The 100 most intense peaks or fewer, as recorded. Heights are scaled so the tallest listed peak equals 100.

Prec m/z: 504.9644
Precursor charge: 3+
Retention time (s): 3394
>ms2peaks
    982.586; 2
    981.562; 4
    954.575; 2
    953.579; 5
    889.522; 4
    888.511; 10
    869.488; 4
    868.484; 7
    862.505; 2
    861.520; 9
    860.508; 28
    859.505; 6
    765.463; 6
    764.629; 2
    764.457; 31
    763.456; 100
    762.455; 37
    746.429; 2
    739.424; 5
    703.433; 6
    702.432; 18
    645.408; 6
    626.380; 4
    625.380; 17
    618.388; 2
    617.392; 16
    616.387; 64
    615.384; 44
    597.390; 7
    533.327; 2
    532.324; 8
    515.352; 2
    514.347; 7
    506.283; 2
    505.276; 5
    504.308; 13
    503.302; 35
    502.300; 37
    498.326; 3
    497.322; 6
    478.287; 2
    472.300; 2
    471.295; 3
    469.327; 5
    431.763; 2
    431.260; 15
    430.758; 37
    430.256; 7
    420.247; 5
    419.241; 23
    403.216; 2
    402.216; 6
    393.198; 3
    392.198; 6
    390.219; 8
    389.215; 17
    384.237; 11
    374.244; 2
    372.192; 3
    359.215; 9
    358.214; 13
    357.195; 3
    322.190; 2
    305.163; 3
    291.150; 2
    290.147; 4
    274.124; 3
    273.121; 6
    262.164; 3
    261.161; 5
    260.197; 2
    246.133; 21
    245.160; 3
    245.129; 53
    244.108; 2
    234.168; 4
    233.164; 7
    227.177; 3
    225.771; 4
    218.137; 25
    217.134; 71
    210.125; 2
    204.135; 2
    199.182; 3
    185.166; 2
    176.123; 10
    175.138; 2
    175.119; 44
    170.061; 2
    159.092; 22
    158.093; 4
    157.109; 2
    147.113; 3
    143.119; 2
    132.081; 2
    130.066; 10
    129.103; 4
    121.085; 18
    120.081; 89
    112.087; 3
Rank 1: RLNLQWGLIPFR
Estimated confidence: 0.99
Modifications: none; Monoisotopic mass: 1511.8725 Da; Share of listed intensity explained: 31%; Cleavages seen: 9 of 11; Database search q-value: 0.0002; Measured neutral mass: 1511.871 Da
Ion assignments: immonium R-NH3 112.09, immonium F 120.08, immonium F isotope 121.09, y1-H2O 157.11, y1-NH3 158.09, immonium W 159.09, y1 175.12, y1 isotope 176.12, y3^2+ 210.13, y2-NH3 305.16, y2 322.19, internal WGL 357.20, internal IPF 358.21, b3 384.24, y3-NH3 402.22, y3-NH3 isotope 403.22, y3 419.24, y3 isotope 420.25, a4 469.33, internal LIPF 471.30, b4 497.32, b4 isotope 498.33, y4 532.32, y4 isotope 533.33, b5 625.38, b5 isotope 626.38, y5 645.41, y6 702.43, y6 isotope 703.43, b7 868.48, b7 isotope 869.49, y7 888.51, y7 isotope 889.52, b8 981.56

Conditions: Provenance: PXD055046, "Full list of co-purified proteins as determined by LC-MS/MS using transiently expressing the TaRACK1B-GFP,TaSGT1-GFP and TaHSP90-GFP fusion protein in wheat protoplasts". In terms of species, the sample is from Triticum aestivum. Protoplasts harvested 16 h after transfection, lysed, immunoprecipitated on beads, glycine elution; SDS lysis, overnight trypsin digestion, C18 desalting; nanoLC (Easy nLC) Q Exactive LC-MS/MS, data-dependent acquisition. Recorded for this sample: material: protoplasts; genotype: transient expression of TaSGT1-GFP; treatment: bait TaSGT1-GFP; time: 16 h after transfection; extract: immunoprecipitation eluate. Proteolysis was carried out with trypsin. Fragmentation mode: HCD.